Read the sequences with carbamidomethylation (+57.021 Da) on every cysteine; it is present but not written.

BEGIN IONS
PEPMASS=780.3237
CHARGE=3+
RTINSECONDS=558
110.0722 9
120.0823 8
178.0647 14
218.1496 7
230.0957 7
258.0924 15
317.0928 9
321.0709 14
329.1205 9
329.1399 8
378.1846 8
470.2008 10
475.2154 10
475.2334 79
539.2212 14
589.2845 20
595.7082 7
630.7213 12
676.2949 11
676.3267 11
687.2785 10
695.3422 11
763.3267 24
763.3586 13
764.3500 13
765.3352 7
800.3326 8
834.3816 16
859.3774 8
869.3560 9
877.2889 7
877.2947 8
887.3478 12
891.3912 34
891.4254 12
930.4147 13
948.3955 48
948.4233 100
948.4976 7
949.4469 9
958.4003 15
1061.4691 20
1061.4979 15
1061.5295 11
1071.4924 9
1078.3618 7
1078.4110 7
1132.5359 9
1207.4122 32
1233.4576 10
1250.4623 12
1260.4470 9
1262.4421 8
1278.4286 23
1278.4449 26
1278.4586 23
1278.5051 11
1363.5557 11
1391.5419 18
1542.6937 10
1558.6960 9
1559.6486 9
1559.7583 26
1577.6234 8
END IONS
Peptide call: CCSGFQHSNEALGGASSNPCAK, 0.99
Mods: only the fixed ones; Molecular formula: C92H143N31O35S3; Calculated mass: 2337.9525 Da; Mass error: -1.4 ppm; Cleavages seen: 14 of 21; From protein: Transforming growth factor-beta-induced protein ig-h3 (TcWFU_004726, A0ABR4QL00); Location: 74-95; Precursor neutral mass: 2337.949 Da; Order taken from the database: S3-H7, S8-N9, A21-K22
Identified fragments:
218.1496,y2
378.1846,y3
475.2334,y4
589.2845,y5
676.2949,y6
763.3267,y7
834.3816,y8
891.3912,y9
948.4233,y10
1061.4979,y11
1132.5359,y12
321.0709,b2
877.2947,b7
1078.3618,b9
1207.4122,b10
1278.4586,b11
1391.5419,b12
930.4147,y10-H2O
595.7082,b10-NH3^2
1260.4470,b11-H2O
630.7213,b11-H2O^2
687.2785,b12-H2O^2
1250.4623,a11
1363.5557,a12
110.0722,immonium H
120.0823,immonium F

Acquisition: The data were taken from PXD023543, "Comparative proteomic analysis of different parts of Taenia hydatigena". The specimen is from Taenia hydatigena. The digesting enzyme was trypsin. Run on TripleTOF 5600.